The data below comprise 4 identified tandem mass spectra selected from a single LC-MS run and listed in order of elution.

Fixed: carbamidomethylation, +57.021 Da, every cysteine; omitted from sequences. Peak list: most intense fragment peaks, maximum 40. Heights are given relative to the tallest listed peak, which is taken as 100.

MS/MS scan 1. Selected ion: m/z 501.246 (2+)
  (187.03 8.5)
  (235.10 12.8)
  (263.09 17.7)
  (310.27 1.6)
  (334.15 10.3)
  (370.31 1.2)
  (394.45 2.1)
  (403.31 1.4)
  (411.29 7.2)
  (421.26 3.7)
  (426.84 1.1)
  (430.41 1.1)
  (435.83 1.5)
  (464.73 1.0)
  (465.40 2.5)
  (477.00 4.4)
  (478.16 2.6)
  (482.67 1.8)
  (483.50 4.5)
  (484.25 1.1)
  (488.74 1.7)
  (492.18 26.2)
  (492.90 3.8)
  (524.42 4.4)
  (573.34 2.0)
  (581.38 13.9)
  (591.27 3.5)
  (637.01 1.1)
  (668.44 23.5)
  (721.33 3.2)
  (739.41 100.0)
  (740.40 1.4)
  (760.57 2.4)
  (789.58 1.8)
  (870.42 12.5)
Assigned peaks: 411.29 (y3 +TER(+6.02)), 524.42 (y4 +L), 581.38 (y5 +G), 668.44 (y6 +S), 739.41 (y7 +A), 870.42 (y8 +M), 263.09 (b2 +MM), 334.15 (b3 +A), 421.26 (b4 +S), 478.16 (b5 +G), 591.27 (b6 +L), 721.33 (y7-H2O), 573.34 (b6-H2O), 235.10 (a2), 492.18 (precursor-H2O++), 740.40 (y7 iso1)
First choice: MMASGLTER(+6.02) 0.99

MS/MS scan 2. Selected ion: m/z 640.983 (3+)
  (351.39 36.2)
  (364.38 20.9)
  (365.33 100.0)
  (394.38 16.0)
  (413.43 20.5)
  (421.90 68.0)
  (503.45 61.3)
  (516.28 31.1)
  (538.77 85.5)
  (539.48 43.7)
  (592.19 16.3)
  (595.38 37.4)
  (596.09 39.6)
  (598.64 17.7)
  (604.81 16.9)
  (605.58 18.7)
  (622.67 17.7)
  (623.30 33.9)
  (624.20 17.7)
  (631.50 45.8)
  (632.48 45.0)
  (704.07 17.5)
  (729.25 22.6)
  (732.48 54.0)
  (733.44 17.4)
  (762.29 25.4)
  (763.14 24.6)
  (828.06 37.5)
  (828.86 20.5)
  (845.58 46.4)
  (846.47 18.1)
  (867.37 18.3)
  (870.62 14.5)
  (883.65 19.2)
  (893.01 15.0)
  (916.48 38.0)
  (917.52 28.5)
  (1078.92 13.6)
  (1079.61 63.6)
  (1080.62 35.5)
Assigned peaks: 516.28 (y4), 631.50 (y5 +D), 732.48 (y6 +T), 845.58 (y7 +I), 916.48 (y8 +A), 1079.61 (y9 +Y), 762.29 (y13++), 828.06 (y14++ +M), 592.19 (b5), 729.25 (b6 +H), 365.33 (b6++), 421.90 (b7++ +I), 503.45 (b8++ +Y), 538.77 (b9++ +A), 595.38 (b10++ +I), 883.65 (y15-H2O++), 733.44 (y6 iso1), 846.47 (y7 iso1), 917.52 (y8 iso1), 1080.62 (y9 iso1)
First choice: HEMPPHIYAITDTAYR(+6.02) 0.99

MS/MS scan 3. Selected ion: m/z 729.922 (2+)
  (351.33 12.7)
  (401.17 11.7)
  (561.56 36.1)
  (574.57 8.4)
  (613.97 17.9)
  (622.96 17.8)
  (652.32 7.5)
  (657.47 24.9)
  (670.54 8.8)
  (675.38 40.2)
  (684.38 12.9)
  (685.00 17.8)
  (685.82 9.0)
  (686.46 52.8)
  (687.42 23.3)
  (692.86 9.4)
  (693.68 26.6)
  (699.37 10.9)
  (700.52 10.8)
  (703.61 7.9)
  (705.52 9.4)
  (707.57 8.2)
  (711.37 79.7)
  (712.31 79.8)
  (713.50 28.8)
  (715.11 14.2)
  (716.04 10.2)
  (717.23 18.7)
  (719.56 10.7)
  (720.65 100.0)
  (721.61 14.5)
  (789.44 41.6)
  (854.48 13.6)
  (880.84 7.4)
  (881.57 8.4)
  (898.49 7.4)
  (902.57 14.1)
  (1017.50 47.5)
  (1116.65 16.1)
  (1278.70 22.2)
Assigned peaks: 351.33 (y3 +AVR(+6.02)), 561.56 (y5 +PI), 675.38 (y6 +N), 789.44 (y7 +N), 902.57 (y8 +L), 1017.50 (y9 +D), 1116.65 (y10 +V), 622.96 (y11++ +Q), 898.49 (b8), 1278.70 (b12), 613.97 (y11-H2O++), 652.32 (b6-H2O), 720.65 (precursor-H2O++)
First choice: LTQVDLNNPIAVR(+6.02) 0.99

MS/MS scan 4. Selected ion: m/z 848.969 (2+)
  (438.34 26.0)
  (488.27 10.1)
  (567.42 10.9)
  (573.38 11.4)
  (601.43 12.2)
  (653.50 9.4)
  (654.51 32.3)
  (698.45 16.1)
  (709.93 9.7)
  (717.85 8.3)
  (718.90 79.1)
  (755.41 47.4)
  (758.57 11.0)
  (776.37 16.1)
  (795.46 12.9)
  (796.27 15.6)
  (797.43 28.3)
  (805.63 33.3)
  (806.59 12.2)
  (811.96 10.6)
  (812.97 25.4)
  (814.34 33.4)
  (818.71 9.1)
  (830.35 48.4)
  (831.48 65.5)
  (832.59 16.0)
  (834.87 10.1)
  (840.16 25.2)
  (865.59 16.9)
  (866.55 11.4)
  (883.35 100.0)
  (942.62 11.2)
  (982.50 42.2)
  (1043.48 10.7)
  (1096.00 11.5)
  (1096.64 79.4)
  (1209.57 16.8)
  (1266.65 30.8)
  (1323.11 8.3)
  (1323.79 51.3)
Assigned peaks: 438.34 (y4), 567.42 (y5 +E), 654.51 (y6 +S), 755.41 (y7 +T), 883.35 (y8 +Q), 982.50 (y9 +V), 1096.64 (y10 +N), 1209.57 (y11 +L), 1266.65 (y12 +G), 1323.79 (y13 +G), 718.90 (y14++ +I), 488.27 (b5), 601.43 (b6 +L), 814.34 (b8 +NV), 942.62 (b9 +Q), 1043.48 (b10 +T), 653.50 (y13-H2O++), 698.45 (b7-NH3), 797.43 (b8-NH3), 573.38 (a6), 840.16 (precursor-H2O++)
First choice: LFIGGLNVQTSESGLR(+6.02) 0.99

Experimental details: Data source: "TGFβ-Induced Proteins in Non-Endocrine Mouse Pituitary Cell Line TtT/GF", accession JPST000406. Species sampled: Mus musculus. The study asks which proteins are induced by TGFβ in the mouse pituitary cell line TtT/GF, which has folliculostellate and pericyte-like properties. SILAC was used: vehicle-treated cells in light medium were mixed with heavy-labelled cells treated with TGFβ or with the TGFβ receptor I inhibitor SB431542, in three experiments, with fractionated samples measured twice. TtT/GF cells SILAC-labelled (light Arg/Lys vs 13C6 Arg/Lys); vehicle (light) mixed with TGFβ or SB431542 (heavy) samples; proteins fractionated into about 24 fractions; LC-MS/MS on LTQ Orbitrap. Sample details: strain: TtT/GF; material: cultured cells; silac mix: vehicle (light) and SB431542 TGFβ receptor I inhibitor (heavy); fraction: fraction 10. Protease for the digest: trypsin. The mass spectrometer used for acquisition was LTQ Orbitrap. Fragments were measured at unit resolution, so match them within 0.5 m/z.